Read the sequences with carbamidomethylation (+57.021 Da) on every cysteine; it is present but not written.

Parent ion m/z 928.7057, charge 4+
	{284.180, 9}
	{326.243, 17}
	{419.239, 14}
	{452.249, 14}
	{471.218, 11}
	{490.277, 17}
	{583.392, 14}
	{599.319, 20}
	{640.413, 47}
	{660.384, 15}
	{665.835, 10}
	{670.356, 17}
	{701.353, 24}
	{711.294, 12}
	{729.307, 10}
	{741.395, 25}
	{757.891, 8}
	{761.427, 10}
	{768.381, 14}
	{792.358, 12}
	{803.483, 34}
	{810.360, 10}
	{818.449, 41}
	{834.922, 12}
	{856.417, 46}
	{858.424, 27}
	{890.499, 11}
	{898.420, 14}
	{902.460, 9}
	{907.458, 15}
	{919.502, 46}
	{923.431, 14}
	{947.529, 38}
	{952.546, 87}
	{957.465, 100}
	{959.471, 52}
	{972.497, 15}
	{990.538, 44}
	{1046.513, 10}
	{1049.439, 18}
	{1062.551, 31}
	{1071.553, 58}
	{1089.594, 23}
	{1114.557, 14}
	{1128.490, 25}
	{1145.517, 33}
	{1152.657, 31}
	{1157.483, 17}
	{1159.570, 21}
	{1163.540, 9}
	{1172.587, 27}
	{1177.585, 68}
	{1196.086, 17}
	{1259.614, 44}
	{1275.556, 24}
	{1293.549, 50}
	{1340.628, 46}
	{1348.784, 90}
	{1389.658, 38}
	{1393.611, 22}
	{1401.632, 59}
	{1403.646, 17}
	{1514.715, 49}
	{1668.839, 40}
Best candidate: KDPVKDYEAVANAIAEVLDNSEYDDGSYGPVLVR (0.90)
Modifications: none
Matched intensity: 29%
Precursor neutral mass: 3710.794 Da
Order not fixed by the main ion series: K1-A9, V10-N12, A15-V17, L18-E22, P30-R34
Peak identities: {"y5": 583.392, "y6": 640.413, "y7": 803.483, "y8": 890.499, "y9": 947.529, "y10": 1062.551, "y11": 1177.585, "y12": 1340.628, "b9": 1046.513, "b12 2+": 665.835, "b13 2+": 701.353, "b14 2+": 757.891, "b17 2+": 907.458, "y11-H2O": 1159.570, "b8-H2O": 957.465, "b23-NH3 2+": 1259.614}

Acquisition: The sample was obtained from Polytomella sp. SAG 198.80. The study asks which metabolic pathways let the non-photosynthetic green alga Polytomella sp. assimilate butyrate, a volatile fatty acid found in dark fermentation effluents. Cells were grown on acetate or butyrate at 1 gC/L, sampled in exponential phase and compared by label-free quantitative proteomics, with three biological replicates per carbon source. Recorded for this sample: strain: SAG 198.80; material: cells; medium: HBP medium with butyrate (1 gC/L); time: exponential growth phase. Proteolysis: trypsin. Source instrument: Q Exactive HF.